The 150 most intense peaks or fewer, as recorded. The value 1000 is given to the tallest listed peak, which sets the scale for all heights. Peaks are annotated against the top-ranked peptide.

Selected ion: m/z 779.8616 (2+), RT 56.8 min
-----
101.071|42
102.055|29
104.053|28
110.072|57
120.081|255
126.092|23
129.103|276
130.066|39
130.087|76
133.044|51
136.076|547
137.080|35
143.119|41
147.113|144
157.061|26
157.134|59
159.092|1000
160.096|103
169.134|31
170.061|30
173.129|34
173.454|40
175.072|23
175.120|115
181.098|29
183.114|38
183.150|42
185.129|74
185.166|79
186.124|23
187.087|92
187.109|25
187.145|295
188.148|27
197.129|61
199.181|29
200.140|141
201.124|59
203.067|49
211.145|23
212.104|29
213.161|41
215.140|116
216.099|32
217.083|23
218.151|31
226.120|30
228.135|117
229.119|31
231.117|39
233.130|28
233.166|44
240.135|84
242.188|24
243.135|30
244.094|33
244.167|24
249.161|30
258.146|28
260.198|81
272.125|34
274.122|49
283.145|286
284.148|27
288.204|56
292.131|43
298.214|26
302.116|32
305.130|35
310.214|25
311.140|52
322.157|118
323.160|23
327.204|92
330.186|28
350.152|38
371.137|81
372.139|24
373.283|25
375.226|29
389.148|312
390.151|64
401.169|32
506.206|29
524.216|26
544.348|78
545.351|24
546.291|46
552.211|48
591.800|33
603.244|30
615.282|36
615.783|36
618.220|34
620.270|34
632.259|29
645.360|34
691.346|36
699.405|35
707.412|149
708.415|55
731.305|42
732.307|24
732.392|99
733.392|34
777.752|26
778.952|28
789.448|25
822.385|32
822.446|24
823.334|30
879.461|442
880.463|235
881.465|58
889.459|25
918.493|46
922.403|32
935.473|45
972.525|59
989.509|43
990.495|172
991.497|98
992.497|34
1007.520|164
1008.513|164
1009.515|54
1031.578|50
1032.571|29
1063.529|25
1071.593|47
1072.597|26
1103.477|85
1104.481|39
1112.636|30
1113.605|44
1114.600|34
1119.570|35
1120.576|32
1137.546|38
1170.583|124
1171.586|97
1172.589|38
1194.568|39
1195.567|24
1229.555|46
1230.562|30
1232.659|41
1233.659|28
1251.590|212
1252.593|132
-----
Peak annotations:
ion	m/z
imm(Q)	101.071
y1-H2O	129.103
y1-NH3	130.087
imm(Y)	136.076
imm(Y) M+1	137.080
y1	147.113
imm(W)	159.092
imm(W) M+1	160.096
a2	175.072
int NI-CO	200.140
b2	203.067
int NI	228.135
y2-H2O	242.188
y2	260.198
int DW-CO	274.122
int YQ	292.131
int DW	302.116
int WY-CO	322.157
int WY-CO M+1	323.160
int WY	350.152
b3-H2O	371.137
b3-H2O M+1	372.139
y3	373.283
b3	389.148
b3 M+1	390.151
a4	524.216
y5	544.348
y5 M+1	545.351
b4	552.211
y6	707.412
y6 M+1	708.415
y7	822.446
y8	879.461
y8 M+1	880.463
y8 M+2	881.465
y9-H2O	989.509
y9-NH3	990.495
y9-NH3 M+1	991.497
y9-NH3 M+2	992.497
y9	1007.520
y10	1170.583
y10 M+1	1171.586
y10 M+2	1172.589
Match: SDWYQGDYGNILK
Chance of being right: 0.99
Modifications: none
Chemical formula: C71H99N17O23
Precursor error: -0.8 ppm
Explained intensity: 50%
Backbone bonds with an ion: 10 of 12
Measured neutral mass: 1557.709 Da

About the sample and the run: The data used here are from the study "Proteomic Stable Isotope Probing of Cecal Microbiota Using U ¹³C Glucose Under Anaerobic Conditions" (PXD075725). Recorded for this sample: organism: mouse cecal microbiota; treatment: 100% U-13C glucose labelling; medium: deoxygenated M9 medium with 0.3 g/L sodium thioglycolate; setting: anaerobic incubation. The peptides result from digestion with trypsin. How were the spectra acquired? On Orbitrap Fusion Lumos, using HCD.